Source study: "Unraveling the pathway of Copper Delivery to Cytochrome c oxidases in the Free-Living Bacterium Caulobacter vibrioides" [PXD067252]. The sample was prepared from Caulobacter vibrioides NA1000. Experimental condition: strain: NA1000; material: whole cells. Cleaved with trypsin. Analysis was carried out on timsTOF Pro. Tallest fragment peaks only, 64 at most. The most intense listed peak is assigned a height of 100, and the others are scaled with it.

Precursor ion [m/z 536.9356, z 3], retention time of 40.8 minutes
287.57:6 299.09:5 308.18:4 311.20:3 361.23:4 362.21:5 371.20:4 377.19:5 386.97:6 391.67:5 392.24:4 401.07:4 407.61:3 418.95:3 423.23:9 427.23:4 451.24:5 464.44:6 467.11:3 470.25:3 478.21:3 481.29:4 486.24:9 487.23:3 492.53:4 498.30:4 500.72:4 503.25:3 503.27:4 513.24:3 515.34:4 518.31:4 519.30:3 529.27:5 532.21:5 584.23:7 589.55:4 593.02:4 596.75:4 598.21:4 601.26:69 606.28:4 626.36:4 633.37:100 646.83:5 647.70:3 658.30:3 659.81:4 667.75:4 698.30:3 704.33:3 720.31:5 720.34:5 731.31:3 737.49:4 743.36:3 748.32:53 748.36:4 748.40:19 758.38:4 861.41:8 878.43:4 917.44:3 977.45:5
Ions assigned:
y3 +TFR	423.23
y5 +PL	633.37
y6 +D	748.40
b3 +RVD	371.20
b5 +DD	601.26
b6 +F	748.32
b7 +I	861.41
y4-H2O	518.31
y5-H2O++	308.18
b5-NH3	584.23
b6-NH3	731.31
Sequence: RVDDDFIDPLTFR (90%)
Mods: none
Chemical formula: C72H109N19O23
Calculated monoisotopic mass: 1607.7944 Da
Share of listed intensity explained: 56%
Bond coverage: 6 of 12
Source protein: Circularly permuted ATP-grasp type 2 protein (CCNA_01674, A0A0H3C758)
Neutral mass: 1607.785 Da
Residues whose order the peaks leave open: R1-D3, P9-L10, T11-R13